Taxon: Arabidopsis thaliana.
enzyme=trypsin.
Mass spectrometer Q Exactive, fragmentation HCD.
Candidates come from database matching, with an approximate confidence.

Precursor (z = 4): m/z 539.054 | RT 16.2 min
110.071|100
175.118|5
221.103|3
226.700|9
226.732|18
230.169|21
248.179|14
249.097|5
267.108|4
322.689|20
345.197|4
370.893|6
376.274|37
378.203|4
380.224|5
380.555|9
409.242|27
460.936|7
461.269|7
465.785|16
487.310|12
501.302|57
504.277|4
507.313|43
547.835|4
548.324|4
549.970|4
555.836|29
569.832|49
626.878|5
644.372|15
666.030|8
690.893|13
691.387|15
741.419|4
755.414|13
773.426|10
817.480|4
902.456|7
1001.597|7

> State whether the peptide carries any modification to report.
Yes. What should be reported: a TMT 6/10/11-plex tag on the N-terminus, a TMT 6/10/11-plex tag on K2 and a TMT 6/10/11-plex tag on K12.

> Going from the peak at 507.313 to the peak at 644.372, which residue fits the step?
The residue matching the gap of 137.059 is histidine (H), residue mass 137.059.

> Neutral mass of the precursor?
Subtract 1.00728 from the m/z and multiply the result by 4: 2152.187 Da.

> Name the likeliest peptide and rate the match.
[TMT6plex]-DK[TMT6plex]DLAHIEEHMK[TMT6plex] - high

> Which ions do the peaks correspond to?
{"Imm-H": 110.071, "b5^2": 501.302, "b6^2": 569.832, "y2": 507.313, "y1": 376.274, "b3^2": 409.242, "cleaved tag": 230.169, "y3^2": 322.689, "b4^2": 465.785, "y3": 644.372, "b8^2 iso1": 691.387, "b9^2": 755.414, "b8^2": 690.893, "b8^3 iso1": 461.269, "y5": 902.456, "b5": 1001.597, "b8^3": 460.936, "b6^3": 380.224, "int. EH-18": 249.097, "y4-18^2": 378.203, "b3": 817.480, "int. EH": 267.108, "b1": 345.197}